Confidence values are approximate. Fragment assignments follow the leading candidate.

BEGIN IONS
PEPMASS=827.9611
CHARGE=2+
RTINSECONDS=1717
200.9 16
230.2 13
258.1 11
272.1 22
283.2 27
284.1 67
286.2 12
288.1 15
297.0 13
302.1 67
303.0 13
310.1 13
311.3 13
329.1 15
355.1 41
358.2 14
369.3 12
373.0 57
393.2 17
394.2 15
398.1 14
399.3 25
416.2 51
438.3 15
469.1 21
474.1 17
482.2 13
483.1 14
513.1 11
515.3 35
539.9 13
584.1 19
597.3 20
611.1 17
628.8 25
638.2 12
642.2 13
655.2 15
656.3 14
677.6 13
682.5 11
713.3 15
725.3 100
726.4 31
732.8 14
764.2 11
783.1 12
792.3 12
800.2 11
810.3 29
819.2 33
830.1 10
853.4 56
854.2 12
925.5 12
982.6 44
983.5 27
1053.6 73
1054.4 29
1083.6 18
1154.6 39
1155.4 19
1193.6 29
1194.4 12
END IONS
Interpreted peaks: 416.2: y3 +LRK, 515.3: y4 +V, 725.3: y6 +PL, 853.4: y7 +Q, 982.6: y8 +E, 1053.6: y9 +A, 1154.6: y10 +T, 792.3: y15 2+, 302.1: b3 +ATE, 373.0: b4 +A, 1193.6: y11-H2O, 355.1: b4-H2O, 483.1: b6-H2O, 584.1: b7-H2O, 655.2: b8-H2O, 819.2: p-H2O 2+, 726.4: y6 isotope, 854.2: y7 isotope, 983.5: y8 isotope, 1054.4: y9 isotope
First choice: ATEAAGTAEQPLVLRK - 99%
Mods: none
Calculated monoisotopic mass: 1653.9050 Da
Precursor mass error: +1.6 ppm
Explained intensity: 52%
Cleavages seen: 10 of 15
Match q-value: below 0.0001
Protein match: Glycogen biosynthesis protein GlgD (glgD, P39124)
Location: 318-333

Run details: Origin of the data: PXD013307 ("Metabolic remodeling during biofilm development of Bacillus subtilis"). Taxon: Bacillus subtilis subsp. subtilis NCIB 3610 = ATCC 6051 = DSM 10. The digest was prepared with trypsin. Fragmented by HCD. Fragments were measured at unit resolution, so match them within 0.5 m/z.